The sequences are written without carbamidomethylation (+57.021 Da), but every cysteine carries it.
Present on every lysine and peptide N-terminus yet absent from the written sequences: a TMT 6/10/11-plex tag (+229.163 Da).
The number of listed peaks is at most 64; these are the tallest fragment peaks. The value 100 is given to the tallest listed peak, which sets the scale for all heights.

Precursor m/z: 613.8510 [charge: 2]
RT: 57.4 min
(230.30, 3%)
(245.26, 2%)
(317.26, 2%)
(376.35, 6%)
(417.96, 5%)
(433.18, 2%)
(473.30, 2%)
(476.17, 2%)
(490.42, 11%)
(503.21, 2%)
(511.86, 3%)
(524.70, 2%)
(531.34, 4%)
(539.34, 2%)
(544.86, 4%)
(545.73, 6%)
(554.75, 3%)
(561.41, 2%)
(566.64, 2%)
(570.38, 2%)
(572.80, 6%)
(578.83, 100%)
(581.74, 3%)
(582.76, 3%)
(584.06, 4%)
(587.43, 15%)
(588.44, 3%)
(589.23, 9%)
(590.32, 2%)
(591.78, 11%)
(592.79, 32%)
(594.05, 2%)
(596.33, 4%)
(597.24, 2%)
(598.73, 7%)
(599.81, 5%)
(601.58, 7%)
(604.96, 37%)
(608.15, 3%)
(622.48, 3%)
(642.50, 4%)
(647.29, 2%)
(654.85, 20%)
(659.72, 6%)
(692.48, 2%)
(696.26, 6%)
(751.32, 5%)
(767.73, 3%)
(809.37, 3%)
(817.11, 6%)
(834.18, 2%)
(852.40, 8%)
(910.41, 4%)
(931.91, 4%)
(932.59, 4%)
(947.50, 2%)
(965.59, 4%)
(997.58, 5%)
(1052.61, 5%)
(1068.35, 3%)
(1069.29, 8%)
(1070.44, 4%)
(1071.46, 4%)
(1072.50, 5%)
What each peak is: 476.17 [y4]; 503.21 [a3]; 531.34 [b3]; 604.96 [prec-18^2+]; 696.26 [y6]; 751.32 [b5]; 809.37 [y7]; 852.40 [b6]; 910.41 [y8]; 947.50 [b7-18]; 965.59 [b7]; 1052.61 [b8]
Peptide candidates:
  STLGYTISR (confidence 99%)
Modifications: only the fixed ones
Precursor error: +0.4 ppm
Bond coverage: 7 of 8
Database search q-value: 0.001
Protein: DnaJ homolog subfamily C member 18 (Dnajc18, Q9CZJ9)
Position in protein: 259-267
Species: Mus musculus
Order not fixed by the main ion series: G4-Y5

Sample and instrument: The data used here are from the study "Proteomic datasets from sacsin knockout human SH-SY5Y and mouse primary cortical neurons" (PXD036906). Taxonomy: Mus musculus. Proteolysis: trypsin. Fragmentation technique: CID. Low-resolution MS/MS; allow 0.5 m/z on fragment masses.